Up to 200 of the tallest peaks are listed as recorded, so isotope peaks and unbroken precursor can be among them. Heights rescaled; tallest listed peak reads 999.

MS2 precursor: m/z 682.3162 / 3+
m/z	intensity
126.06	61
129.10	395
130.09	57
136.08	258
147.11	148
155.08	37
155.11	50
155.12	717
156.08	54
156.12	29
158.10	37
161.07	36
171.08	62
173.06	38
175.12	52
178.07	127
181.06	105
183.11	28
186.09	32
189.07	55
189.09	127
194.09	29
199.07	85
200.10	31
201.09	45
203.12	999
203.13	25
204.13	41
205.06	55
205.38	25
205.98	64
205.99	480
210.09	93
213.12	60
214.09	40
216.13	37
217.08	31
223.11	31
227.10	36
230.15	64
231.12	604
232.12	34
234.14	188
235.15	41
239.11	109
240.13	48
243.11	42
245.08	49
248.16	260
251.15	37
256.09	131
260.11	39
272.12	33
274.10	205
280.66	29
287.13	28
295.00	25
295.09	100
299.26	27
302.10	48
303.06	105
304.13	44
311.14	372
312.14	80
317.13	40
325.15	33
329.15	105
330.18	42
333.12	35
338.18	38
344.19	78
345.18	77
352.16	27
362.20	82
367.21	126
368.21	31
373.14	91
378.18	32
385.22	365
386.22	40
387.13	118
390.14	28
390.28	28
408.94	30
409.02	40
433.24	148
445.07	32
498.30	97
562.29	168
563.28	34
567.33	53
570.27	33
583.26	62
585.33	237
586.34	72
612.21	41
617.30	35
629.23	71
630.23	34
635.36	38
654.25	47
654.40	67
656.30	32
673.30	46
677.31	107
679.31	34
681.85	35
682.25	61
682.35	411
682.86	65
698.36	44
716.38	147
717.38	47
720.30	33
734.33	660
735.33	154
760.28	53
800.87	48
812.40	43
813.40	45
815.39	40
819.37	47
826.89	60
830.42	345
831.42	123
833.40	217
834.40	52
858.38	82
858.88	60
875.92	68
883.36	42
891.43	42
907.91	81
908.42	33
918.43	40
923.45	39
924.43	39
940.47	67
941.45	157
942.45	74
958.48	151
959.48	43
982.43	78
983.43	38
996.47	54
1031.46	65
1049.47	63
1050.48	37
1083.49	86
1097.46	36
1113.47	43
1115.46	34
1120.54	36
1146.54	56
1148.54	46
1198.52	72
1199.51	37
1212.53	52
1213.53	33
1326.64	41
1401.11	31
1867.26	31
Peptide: VMVGM[+15.9949]GQKDSYVGDEAQSK
Conf.: 99%
Mods: oxidation on M5
Formula: C84H137N23O32S2
Calculated monoisotopic mass: 2043.9241 Da
Precursor mass error: +1.3 ppm
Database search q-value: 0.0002
Neutral mass: 2043.927 Da
Order taken from the database: V1-M2, G4-K8
Ion assignments: 203.12: a2; 734.33: y7; 231.12: b2; 129.10: y1-H2O; 311.14: EAQ-H2O internal; 136.08: imm(Y); 833.40: y8; 234.14: y2; 562.29: y5; 735.33: y7 13C; 147.11: y1; 433.24: y4; 677.31: y6; 329.15: EAQ internal; 373.14: GDEA internal; 1083.49: y10; 858.38: y16++; 362.20: y3; 907.91: y17++; 312.14: EAQ-H2O internal 13C; 344.19: y3-H2O; 345.18: y3-NH3; 1198.52: y11; 875.92: y17-CH4SO++; 1031.46: b10-H2O; 1049.47: b10; 858.88: y16++ 13C; 130.09: y1-NH3; 996.47: y9; 1212.53: b11; 834.40: y8 13C; 302.10: GDE internal; 1148.54: b11-CH4SO; 304.13: VGM[+15.9949] internal; 330.18: b3; 204.13: a2 13C; 235.15: y2 13C; 815.39: y8-H2O; 1050.48: b10 13C; 216.13: y2-H2O; 333.12: M[+15.9949]GQ internal; 232.12: b2 13C; 563.28: y5 13C; 1213.53: b11 13C; 272.12: VGD internal; 908.42: y17++ 13C; 656.30: b12++; 287.13: AQS internal; 390.14: GM[+15.9949]GQ internal

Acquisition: The sample analysed here came from Homo sapiens. The sample: material: organoid conditioned medium; treatment: forskolin; dose: 10 µM; time: 24 h secretion after 5 days differentiation; extract: 10 kDa filtrate, endogenous peptides. Digestion: trypsin. The instrument was Q Exactive HF, and the fragmentation method was HCD.